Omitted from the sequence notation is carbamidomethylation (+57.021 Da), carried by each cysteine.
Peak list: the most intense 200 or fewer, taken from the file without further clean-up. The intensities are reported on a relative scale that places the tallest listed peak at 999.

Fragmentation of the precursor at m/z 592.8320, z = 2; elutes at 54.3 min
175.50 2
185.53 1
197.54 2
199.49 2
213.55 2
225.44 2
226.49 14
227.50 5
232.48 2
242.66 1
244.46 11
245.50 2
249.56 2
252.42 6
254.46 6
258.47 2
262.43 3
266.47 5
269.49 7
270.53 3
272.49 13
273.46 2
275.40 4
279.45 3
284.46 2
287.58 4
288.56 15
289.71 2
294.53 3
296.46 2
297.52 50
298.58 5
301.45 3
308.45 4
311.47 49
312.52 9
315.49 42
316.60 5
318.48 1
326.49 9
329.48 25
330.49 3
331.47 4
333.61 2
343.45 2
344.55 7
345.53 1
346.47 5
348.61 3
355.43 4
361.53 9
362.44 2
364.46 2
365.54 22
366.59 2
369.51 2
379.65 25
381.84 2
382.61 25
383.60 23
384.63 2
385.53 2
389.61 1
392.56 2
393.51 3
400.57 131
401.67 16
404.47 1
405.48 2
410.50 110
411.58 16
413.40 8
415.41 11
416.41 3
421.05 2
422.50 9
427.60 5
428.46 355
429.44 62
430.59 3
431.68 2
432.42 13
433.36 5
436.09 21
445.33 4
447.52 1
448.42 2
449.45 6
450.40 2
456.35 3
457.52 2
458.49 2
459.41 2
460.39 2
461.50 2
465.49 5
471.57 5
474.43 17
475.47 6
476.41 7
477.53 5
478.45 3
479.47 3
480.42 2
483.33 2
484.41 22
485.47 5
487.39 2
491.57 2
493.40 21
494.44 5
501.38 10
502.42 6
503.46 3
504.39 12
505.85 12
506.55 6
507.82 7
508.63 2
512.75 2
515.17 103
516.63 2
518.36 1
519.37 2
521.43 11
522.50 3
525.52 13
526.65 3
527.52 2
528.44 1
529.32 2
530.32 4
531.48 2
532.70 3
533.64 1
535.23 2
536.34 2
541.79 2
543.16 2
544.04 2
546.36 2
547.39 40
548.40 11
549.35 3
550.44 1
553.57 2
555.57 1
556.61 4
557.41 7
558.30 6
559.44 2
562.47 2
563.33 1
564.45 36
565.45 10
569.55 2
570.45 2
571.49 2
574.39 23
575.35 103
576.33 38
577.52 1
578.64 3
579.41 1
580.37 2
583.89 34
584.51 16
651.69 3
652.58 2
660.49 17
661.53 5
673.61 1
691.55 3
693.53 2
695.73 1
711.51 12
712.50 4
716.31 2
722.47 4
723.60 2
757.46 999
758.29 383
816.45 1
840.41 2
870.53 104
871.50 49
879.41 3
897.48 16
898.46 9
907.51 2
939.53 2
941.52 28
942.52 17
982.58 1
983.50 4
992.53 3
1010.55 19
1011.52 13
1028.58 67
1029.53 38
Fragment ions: 757.46 y5; 870.53 y6 +L; 941.52 y7 +A; 1028.58 y8 +S; 515.17 y8^2; 564.45 y9^2 +V; 428.46 b5; 583.89 precursor-H2O^2; 429.44 b5 13C; 758.29 y5 13C; 871.50 y6 13C; 942.52 y7 13C; 1029.53 y8 13C
Candidate: GVSALPWWLR
Match probability: 99%
Modified residues: none
Precursor mass error: -0.6 ppm
Bonds covered: 5 of 9
Taxon: Chlamydomonas reinhardtii
Precursor neutral mass: 1183.649 Da
Order not fixed by the main ion series: P6-R10

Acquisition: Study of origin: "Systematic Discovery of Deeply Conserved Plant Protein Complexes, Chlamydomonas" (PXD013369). The sample originates from Chlamydomonas reinhardtii. Recorded for this sample: run type: fraction series; material: whole cells; fraction: 50. enzyme=trypsin. Fragmentation | CID. Fragments were measured at unit resolution, so match them within 0.5 m/z.